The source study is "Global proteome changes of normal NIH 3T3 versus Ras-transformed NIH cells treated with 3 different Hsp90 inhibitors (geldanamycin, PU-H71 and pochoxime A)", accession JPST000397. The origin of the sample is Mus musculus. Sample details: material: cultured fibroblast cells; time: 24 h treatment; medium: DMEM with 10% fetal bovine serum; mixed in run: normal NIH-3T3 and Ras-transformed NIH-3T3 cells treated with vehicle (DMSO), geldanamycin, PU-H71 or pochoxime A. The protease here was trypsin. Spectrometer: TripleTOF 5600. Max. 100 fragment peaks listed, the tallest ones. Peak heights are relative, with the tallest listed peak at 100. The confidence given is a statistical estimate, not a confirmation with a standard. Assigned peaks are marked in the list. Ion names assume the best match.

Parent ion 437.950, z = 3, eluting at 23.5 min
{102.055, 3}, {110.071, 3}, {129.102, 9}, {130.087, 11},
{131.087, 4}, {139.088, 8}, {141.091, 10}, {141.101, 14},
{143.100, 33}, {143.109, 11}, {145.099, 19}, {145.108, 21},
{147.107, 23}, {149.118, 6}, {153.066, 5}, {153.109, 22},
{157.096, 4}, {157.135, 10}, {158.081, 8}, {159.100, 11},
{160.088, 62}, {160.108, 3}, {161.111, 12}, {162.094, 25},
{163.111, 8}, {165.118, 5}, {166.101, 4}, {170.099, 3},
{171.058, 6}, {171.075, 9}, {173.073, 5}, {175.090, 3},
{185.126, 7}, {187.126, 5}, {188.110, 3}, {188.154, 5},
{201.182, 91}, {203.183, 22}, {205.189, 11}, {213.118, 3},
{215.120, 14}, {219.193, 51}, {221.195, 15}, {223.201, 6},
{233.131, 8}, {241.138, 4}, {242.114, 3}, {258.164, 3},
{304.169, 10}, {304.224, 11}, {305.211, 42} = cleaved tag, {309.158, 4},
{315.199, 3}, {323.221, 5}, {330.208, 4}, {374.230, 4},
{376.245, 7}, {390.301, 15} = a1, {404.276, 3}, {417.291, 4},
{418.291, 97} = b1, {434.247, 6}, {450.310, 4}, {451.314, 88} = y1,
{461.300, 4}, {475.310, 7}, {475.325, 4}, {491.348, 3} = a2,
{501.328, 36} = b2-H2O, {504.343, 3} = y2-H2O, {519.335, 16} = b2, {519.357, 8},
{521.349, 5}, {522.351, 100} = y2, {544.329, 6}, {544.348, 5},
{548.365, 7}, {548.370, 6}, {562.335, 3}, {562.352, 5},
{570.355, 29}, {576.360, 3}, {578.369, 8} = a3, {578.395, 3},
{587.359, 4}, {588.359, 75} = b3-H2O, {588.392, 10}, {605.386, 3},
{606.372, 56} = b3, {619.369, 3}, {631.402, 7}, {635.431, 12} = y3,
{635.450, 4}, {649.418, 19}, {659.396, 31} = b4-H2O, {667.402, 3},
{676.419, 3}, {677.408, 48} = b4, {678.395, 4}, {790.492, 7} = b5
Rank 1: [iTRAQ8plex]-LTSAIAK[iTRAQ8plex]
Match probability: 75%
Alternative assignments: [iTRAQ8plex]-ITSAIAK[iTRAQ8plex] (confidence 20%)
The I/L forms fit the peaks equally well.